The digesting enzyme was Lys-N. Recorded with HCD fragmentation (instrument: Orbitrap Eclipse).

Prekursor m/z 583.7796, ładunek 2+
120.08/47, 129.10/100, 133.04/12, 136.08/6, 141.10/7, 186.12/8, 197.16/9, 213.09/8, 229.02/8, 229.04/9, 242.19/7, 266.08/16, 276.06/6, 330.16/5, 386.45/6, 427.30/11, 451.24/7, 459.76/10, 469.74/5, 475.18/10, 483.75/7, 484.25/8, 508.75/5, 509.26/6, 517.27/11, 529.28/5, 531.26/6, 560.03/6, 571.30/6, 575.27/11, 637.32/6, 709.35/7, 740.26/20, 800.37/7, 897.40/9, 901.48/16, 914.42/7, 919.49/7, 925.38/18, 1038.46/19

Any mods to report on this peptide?
Yes, namely carbamidomethylation on C9.

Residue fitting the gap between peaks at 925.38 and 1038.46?
With a residue mass of 113.08, leucine or isoleucine (L/I) matches the gap of 113.08.

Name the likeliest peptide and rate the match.
KLGKPDFDC[+57.0215]S
Assignment confidence: confident
Lower-ranked matches: nothing close

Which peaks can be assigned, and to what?
120.08 = F immonium, 740.26 = y6+, 1038.46 = y9+, 925.38 = y8+, 901.48 = b8+, 266.08 = y2+, 133.04 = C(cam) immonium, 575.27 = precursor-NH3++, 427.30 = b4+, 475.18 = internal-PDFD, 242.19 = b2+, 451.24 = b8++, 531.26 = b9++

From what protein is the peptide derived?
FAD-linked sulfhydryl oxidase ALR (GFER, P55789), residues 180 to 189.

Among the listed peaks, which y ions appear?
y2, y6, y8 and y9.

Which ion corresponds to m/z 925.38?
Ion: y8+. m/z: 925.38. Corresponds to the last 8 residues (GKPDFDCS), charge 1+.